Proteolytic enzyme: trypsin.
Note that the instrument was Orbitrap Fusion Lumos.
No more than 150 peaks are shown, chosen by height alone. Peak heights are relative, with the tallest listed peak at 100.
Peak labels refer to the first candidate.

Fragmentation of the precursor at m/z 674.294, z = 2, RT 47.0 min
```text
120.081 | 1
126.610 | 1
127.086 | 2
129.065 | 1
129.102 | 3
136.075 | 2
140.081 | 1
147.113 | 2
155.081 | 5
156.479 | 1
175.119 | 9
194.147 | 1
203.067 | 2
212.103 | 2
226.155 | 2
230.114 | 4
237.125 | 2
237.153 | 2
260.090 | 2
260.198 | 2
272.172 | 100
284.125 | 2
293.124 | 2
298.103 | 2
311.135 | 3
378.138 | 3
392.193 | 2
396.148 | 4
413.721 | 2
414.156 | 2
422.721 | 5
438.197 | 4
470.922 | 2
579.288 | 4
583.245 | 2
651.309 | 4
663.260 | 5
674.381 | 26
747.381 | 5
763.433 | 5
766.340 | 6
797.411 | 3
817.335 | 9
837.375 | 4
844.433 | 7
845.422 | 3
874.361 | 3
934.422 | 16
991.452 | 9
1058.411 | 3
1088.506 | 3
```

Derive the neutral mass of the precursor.
By the relation M = (m/z − 1.00728) × 2, M is 1346.573 Da.

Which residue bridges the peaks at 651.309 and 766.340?
Spacing 115.031 -> aspartate (D), residue mass 115.027.

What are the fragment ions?
y_1 175.119
y_2 272.172
y_5 651.309
y_6 766.340
y_7 837.375
y_8 934.422
y_9 991.452
y_10 1088.506
b_2 203.067
b_3 260.090
b_5 414.156
b_5-H2O 396.148
b_11-H2O 1058.411
int GP-CO 127.086
int GP 155.081
int GPG 212.103
int PAD 284.125
int PGPAD 438.197
int PADYTD 663.260
imm. Y 136.075

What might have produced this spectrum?
SDGPGPADYTDPR
Confidence: 0.99
Also possible: none found

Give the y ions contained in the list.
y1, y2, y5, y6, y7, y8, y9 and y10.